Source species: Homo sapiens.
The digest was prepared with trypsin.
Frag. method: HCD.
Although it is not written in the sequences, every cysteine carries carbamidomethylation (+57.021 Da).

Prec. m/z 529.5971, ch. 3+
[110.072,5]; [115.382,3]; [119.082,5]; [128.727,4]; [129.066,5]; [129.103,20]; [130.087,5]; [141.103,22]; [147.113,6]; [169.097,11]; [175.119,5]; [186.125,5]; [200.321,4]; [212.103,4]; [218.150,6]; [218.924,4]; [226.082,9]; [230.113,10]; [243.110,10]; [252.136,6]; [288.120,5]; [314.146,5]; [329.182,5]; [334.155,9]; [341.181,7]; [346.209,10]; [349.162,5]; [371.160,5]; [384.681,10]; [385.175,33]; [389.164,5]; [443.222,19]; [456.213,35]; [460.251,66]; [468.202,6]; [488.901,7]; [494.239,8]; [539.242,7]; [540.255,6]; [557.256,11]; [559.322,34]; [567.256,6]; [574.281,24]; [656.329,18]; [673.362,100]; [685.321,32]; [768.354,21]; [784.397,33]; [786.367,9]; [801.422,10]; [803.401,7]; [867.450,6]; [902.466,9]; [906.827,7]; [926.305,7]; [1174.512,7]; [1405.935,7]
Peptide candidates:
1. APTADTQTQNVNQAK (98%)
Molecular formula: C64H107N21O26; Error: -0.1 ppm; Intensity explained: 72%; Backbone bonds with an ion: 12 of 14; Source protein: Melanoma-associated antigen D1 (MAGED1, Q9Y5V3); Residues: 190-204; Taxon: Homo sapiens
Peak assignments:
- 129.103: y1-H2O
- 130.087: y1-NH3
- 141.103: a2
- 147.113: y1
- 169.097: b2
- 212.103: internal TQ-H2O
- 218.150: y2
- 230.113: internal TQ
- 243.110: internal QN
- 252.136: b3-H2O
- 288.120: internal TAD
- 314.146: internal NQA
- 329.182: y3-NH3
- 341.181: b4
- 346.209: y3
- 389.164: internal TADT
- 443.222: y4-NH3
- 456.213: b5
- 460.251: y4
- 539.242: b6-H2O
- 557.256: b6
- 559.322: y5
- 656.329: y6-NH3
- 673.362: y6
- 685.321: b7
- 768.354: b8-H2O
- 784.397: y7-NH3
- 786.367: b8
- 801.422: y7
- 902.466: y8